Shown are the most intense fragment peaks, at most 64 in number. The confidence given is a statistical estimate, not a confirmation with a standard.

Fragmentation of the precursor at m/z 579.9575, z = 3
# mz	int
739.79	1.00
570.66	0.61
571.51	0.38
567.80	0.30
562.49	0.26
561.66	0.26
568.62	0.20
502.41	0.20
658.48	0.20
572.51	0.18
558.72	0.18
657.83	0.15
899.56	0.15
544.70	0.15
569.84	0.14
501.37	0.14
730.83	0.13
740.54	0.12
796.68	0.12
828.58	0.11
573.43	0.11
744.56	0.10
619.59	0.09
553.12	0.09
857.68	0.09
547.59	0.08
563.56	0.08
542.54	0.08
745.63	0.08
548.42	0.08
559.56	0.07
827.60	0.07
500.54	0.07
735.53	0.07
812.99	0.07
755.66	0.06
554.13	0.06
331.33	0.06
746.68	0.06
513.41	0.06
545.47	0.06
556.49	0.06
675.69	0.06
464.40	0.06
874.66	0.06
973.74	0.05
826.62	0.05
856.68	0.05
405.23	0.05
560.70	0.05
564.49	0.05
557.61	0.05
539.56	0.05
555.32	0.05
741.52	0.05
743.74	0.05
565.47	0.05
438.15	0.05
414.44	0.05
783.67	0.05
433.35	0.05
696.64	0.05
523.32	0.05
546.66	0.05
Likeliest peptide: TKLEESGEEYASPAVK (0.90)
Formula: C75H120N18O29
Calculated monoisotopic mass: 1736.8469 Da
Precursor mass error: +2.2 ppm
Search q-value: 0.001
Precursor neutral mass: 1736.851 Da
Assignments:
- b_9++, 502.41
- y_5, 501.37
- b_15++, 796.68
- b_11++, 619.59
- y_7, 735.53

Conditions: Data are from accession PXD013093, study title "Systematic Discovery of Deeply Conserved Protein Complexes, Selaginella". Species of origin: Selaginella moellendorffii. The sample: run type: fraction series; material: green tissue; extract: native protein extract, size exclusion chromatography; fraction: SEC fraction 23. Digestion: trypsin. MS/MS acquired on Orbitrap Fusion Lumos. Fragment masses are of low resolution, good to about 0.5 m/z.